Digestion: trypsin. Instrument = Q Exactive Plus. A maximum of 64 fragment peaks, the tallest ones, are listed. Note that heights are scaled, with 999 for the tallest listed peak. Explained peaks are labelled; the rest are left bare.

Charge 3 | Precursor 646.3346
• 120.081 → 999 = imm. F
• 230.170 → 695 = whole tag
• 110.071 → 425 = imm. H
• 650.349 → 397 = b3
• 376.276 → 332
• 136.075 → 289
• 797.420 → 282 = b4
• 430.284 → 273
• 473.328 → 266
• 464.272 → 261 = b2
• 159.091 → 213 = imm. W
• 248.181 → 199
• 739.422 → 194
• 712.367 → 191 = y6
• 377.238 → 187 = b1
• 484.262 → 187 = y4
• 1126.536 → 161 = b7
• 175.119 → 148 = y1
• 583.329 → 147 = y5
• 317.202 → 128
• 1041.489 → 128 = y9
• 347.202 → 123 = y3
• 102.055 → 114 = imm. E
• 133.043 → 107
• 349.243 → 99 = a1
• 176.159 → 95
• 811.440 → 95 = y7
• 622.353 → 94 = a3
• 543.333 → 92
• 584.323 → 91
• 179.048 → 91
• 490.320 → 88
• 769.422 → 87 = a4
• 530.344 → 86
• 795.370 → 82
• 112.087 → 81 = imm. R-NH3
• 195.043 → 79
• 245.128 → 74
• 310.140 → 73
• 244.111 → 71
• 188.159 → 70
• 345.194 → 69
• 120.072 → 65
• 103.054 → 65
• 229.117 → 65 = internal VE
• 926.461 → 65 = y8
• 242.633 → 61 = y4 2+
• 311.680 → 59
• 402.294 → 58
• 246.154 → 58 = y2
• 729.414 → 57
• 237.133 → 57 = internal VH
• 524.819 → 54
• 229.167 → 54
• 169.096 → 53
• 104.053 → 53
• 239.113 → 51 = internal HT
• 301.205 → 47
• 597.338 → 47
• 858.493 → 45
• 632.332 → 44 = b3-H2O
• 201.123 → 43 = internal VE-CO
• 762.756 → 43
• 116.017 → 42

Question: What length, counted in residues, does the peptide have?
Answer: A total of 14 residues.

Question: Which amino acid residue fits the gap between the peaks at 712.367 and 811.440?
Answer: The gap amounts to 99.073; the matching residue is valine (V) at residue mass 99.068.

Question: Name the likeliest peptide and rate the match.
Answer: (tmt)-FSWFVDDVEVHTAR
Confidence in the match: 0.90
Alternatives: -

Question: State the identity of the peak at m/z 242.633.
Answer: m/z 242.633 = y4 2+; the last 4 residues (HTAR), charge 2+.